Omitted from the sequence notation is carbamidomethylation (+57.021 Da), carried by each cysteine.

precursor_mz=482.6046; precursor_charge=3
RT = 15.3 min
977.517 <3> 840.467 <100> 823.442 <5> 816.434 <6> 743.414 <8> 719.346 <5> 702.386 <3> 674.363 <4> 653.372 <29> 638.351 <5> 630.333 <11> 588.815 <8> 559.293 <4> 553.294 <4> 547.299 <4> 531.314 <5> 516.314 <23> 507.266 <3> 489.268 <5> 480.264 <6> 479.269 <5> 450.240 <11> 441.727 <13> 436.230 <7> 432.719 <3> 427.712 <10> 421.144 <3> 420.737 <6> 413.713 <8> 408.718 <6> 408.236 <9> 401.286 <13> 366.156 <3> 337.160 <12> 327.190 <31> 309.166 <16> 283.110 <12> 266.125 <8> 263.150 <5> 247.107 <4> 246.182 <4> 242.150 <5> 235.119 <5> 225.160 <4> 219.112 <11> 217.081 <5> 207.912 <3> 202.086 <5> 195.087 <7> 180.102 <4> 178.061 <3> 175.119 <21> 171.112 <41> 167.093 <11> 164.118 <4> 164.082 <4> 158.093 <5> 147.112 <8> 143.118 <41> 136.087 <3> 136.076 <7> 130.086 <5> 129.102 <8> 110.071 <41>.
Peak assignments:
ion	m/z
y1 +R	175.12
y5	559.29
y6 +A	630.33
y7 +L	743.41
y8 +P	840.47
y8²⁺	420.74
y9 +H	977.52
y9²⁺	489.27
y11²⁺ +AG	553.29
y12²⁺ +A	588.82
y13²⁺ +V	638.35
b2 +VA	171.11
y1-NH3	158.09
y8-NH3	823.44
a2	143.12
int. GH-CO	167.09
int. GH	195.09
int. HP	235.12
int. AVA	242.15
int. AGH	266.13
int. AAGH	337.16
immonium H	110.07
Top candidate: VAVAAGHPLAQQGAR
Certainty: very high
Next best: none
Modified residues: none
Molecular formula: C62H104N22O18
Monoisotopic mass: 1444.7899 Da
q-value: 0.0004
Order not shown by the fragments: V1-A2, A5-G6, Q11-A14

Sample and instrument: Digestion: trypsin. Instrument: Q Exactive, HCD.